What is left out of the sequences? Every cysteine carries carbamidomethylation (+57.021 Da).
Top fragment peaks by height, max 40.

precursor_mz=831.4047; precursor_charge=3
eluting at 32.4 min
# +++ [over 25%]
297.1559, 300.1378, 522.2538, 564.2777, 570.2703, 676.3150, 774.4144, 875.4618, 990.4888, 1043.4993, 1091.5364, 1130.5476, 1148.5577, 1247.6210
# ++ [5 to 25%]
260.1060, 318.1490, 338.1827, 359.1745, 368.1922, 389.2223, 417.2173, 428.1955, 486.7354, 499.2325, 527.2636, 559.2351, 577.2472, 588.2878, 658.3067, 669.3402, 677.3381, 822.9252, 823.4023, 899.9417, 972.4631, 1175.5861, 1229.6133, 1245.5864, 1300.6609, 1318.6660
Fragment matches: int VC 260.1060; int PAQ 297.1559; b3-H2O 300.1378; b3 318.1490; y2 338.1827; int VVC 359.1745; int PAQA 368.1922; a4 389.2223; b4 417.2173; int CVPA 428.1955; int PAQAM 499.2325; b5-H2O 559.2351; y4 564.2777; int PAQAMA 570.2703; b5 577.2472; b6-H2O 658.3067; b6 676.3150; y6 774.4144; y7 875.4618; y17-H2O^2 899.9417; b9 972.4631; y8 990.4888; b10 1043.4993; y9 1091.5364; y10-H2O 1130.5476; y10 1148.5577; y11-H2O 1229.6133; b12 1245.5864; y11 1247.6210; y12-H2O 1300.6609; y12 1318.6660
Best match: MSVVCVPAQAMAVGTDTPLPEYR
Certainty: 0.99
Monoisotopic mass: 2491.1909 Da | Error: +0.5 ppm | Matched intensity: 84% | Backbone bonds with an ion: 15 of 22 | From protein: Universal stress family protein (MXAN_7164, Q1CWE6) | Residues: 292-314 | Taxon: Myxococcus xanthus

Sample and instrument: The sample was taken from Myxococcus xanthus DK 1622. The sample: strain: DK1622 background; material: cells. Digestion protease: trypsin. Spectra were recorded on Orbitrap Exploris 480 using HCD fragmentation.